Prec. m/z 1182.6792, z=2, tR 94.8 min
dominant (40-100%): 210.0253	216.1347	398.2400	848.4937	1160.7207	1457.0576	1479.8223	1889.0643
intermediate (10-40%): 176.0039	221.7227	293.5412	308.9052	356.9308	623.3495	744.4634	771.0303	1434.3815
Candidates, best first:
1. LFSKPIAQGYVAQLPKPQPGPK, 60%
Peak assignments: y4 at 398.2400; y6 +PQ at 623.3495; y8 +PK at 848.4937; y14 at 1479.8223; y18 at 1889.0643

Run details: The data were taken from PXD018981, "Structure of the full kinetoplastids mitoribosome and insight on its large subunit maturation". Organisms in this study: Leishmania tarentolae and Trypanosoma cruzi cruzi. Protein digestion was performed with trypsin. Source instrument: Q Exactive.